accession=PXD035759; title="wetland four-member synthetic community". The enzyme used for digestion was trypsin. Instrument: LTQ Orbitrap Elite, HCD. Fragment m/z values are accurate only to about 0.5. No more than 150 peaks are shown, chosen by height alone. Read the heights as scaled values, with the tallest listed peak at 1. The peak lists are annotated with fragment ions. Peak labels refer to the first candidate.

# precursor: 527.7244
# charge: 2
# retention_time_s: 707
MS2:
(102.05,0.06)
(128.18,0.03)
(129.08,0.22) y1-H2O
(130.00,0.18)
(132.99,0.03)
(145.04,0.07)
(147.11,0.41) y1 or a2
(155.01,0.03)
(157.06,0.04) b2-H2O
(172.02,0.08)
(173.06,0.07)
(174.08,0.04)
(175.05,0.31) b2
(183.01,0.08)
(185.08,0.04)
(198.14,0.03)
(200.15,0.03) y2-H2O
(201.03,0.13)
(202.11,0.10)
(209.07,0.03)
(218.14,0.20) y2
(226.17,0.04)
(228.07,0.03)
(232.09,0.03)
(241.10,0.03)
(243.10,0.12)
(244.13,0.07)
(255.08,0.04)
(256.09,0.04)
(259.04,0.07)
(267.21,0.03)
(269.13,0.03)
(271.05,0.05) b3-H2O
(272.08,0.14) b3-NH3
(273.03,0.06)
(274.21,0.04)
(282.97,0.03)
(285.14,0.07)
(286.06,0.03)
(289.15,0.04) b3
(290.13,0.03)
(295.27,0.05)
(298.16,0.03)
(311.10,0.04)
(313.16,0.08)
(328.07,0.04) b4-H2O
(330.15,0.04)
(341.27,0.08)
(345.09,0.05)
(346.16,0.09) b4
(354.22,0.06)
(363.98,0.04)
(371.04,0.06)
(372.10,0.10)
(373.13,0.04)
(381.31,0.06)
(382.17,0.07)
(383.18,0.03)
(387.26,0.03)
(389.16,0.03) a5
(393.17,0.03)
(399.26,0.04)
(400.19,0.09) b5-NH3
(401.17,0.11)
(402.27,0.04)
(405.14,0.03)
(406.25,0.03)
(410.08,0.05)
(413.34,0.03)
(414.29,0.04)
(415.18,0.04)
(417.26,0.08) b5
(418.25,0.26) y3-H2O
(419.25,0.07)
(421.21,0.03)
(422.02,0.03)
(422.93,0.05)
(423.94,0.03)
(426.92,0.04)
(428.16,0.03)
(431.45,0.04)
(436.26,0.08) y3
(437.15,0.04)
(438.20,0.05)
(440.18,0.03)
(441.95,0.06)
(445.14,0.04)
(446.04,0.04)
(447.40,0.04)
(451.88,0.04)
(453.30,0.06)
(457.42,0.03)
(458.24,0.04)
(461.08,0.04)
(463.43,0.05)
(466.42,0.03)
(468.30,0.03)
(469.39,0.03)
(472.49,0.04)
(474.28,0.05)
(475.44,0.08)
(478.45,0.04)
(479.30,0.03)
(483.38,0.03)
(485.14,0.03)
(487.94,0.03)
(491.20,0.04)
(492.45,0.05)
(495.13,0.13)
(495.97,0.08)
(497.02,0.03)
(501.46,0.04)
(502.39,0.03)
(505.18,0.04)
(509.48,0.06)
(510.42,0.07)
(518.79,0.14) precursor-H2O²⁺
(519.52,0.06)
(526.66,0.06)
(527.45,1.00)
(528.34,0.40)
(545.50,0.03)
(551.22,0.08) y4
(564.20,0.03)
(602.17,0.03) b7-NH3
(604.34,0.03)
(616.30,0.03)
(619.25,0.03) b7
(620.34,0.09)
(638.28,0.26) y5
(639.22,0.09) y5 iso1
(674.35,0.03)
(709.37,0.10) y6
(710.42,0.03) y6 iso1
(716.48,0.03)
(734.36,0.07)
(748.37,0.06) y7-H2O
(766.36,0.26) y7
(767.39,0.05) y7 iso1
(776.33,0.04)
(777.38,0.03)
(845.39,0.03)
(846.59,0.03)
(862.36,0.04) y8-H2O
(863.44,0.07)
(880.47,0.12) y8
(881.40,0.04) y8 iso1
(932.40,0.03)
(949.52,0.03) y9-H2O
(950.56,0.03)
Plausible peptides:
#1 SSNGASDW(diox)AK, 90%
Theoretical neutral mass: 1053.4363 Da; Mass error: -2.0 ppm; Source protein: Endoglucanase F (celCCF, P37698); Location: 371-380; Protein's organism: Ruminiclostridium cellulolyticum